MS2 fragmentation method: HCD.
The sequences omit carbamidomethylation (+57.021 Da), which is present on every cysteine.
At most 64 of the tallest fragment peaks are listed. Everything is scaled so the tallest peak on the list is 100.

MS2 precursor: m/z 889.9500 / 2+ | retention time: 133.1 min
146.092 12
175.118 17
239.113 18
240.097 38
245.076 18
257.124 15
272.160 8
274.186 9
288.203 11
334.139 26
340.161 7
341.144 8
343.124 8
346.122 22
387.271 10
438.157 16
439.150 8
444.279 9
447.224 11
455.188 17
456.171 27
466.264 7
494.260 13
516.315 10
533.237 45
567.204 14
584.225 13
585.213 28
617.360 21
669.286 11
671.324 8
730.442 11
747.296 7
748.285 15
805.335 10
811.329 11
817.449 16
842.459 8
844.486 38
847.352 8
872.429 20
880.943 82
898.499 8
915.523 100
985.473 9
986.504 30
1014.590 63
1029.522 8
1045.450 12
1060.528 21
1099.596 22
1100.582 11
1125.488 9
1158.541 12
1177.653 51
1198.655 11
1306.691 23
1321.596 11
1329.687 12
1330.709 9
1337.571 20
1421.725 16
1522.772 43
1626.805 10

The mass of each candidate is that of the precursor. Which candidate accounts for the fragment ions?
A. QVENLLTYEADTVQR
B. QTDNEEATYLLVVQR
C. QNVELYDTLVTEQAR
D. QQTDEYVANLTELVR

Answer: D
b and y ions with a match: 1 for A, 1 for B, 1 for C and 14 for D.

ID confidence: 99%
Explained peaks:
  175.118 y1
  274.186 y2
  387.271 y3
  516.315 y4
  617.360 y5
  730.442 y6
  844.486 y7
  915.523 y8
  1014.590 y9
  1177.653 y10
  1306.691 y11
  1421.725 y12
  1522.772 y13
  257.124 b2
  898.499 y8-NH3
  239.113 b2-H2O
  240.097 b2-NH3
  340.161 b3-H2O
  341.144 b3-NH3
  455.188 b4-H2O
  456.171 b4-NH3
  584.225 b5-H2O
  585.213 b5-NH3
  747.296 b6-H2O
  880.943 precursor-H2O^2+
  245.076 int DE
  346.122 int TDE
Probable second peptide in the scan: RVLECLASGIVMPDGSGIYDPCEK [z=3] - y4 533.237, y6 811.329, b9 986.504, b10 1099.596, y10 1125.488, b11 1198.655, y12 1337.571